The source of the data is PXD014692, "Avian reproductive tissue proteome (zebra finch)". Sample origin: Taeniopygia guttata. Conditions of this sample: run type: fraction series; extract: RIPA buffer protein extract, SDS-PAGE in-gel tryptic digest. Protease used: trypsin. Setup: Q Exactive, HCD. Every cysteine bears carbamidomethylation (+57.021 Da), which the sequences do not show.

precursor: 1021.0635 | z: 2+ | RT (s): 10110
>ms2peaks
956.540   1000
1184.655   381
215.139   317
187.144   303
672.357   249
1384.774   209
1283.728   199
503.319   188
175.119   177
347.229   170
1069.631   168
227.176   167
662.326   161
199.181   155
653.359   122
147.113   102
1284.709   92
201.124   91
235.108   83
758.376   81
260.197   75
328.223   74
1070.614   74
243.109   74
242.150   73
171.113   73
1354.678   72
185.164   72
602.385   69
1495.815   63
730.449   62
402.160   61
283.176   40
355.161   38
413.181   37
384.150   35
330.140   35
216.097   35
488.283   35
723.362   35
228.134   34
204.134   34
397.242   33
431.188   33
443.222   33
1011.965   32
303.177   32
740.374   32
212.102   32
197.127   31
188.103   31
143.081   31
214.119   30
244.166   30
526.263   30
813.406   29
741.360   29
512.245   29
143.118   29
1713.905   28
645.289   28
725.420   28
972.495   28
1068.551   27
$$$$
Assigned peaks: y1 +K at 147.113, y2 +L at 260.197, y3 +S at 347.229, y5 +GV at 503.319, y6 +V at 602.385, y7 +Q at 730.449, y9 +PE at 956.540, y10 +I at 1069.631, y11 +D at 1184.655, y12 +V at 1283.728, y13 +T at 1384.774, y16 +SNQ at 1713.905, b2 +TI at 215.139, b3 +L at 328.223, b9 at 972.495, y14-NH3 at 1495.815, b2-H2O at 197.127, b4-H2O at 397.242, b10-NH3 at 1068.551, a2 at 187.144, int. IL-CO at 199.181, int. LS at 201.124, int. IL at 227.176, int. QV at 228.134, int. NQ at 243.109, int. SNQ at 330.140, int. PEQ at 355.161, int. SNQT at 431.188, int. LSNQ at 443.222
Peptide: TILSNQTVDIPEQVGVSLK
Posterior probability: 0.99
Competing matches: nothing close
Elemental formula: C89H153N23O31 | Calculated mass: 2040.1103 Da | Precursor error: +1.1 ppm | Backbone bonds with an ion: 13 of 18 | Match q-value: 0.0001 | Order taken from the database: T1-I2, S4-Q6, P11-E12, G15-V16